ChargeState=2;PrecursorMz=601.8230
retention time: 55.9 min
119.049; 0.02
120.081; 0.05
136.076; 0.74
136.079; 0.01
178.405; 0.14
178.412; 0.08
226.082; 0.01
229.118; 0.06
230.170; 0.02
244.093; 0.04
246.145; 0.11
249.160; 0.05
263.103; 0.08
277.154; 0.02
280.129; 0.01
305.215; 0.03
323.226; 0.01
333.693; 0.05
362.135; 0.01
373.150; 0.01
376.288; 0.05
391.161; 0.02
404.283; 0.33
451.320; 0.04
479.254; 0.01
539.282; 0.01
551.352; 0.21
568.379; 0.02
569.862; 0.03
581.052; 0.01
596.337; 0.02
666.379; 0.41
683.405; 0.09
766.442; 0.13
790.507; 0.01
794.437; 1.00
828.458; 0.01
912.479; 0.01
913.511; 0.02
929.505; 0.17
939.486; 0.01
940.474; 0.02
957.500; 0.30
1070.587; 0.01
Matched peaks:
immonium F: 120.081
immonium Y: 136.076
y2-NH3: 229.118
int. DQ: 244.093
y2: 246.145
int. YL-CO: 249.160
int. FD: 263.103
int. YL: 277.154
intact tag: 305.215
a1: 376.288
int. FDQ: 391.161
b1: 404.283
b2: 551.352
b3: 666.379
a4: 766.442
b4: 794.437
a5: 929.505
b5-H2O: 939.486
b5-NH3: 940.474
b5: 957.500
b6: 1070.587
Candidates:
  (+304.21)-VFDQYLN 0.99
Mods: a TMTpro tag on the N-terminus; Chemical formula: C50[13C]7H84N10[15N]2O16; Monoisotopic mass: 1201.6304 Da; Protein match: Sec1 family domain-containing protein 1 (SCFD1, Q8WVM8); Position in protein: 146-152; Organism: Homo sapiens; Neutral mass: 1201.631 Da; Termini: one end was not made by the enzyme; Residues whose order the peaks leave open: none

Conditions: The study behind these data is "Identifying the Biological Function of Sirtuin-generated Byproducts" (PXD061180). Sample from Homo sapiens. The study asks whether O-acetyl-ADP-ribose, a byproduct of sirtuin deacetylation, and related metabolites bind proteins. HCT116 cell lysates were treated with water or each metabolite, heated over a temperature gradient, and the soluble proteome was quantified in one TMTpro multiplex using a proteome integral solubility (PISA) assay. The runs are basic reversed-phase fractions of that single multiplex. Sample details: strain: HCT116; material: cell lysate; extract: soluble fraction after 48-58 °C heat gradient; multiplexed treatments: water control, O-acetyl-ADP-ribose, ADP-ribose, nicotinamide, NAD, AMP (1 mM each). Enzymatic digestion was performed using trypsin. Fragmentation was carried out by HCD, with Orbitrap Fusion Lumos as the instrument.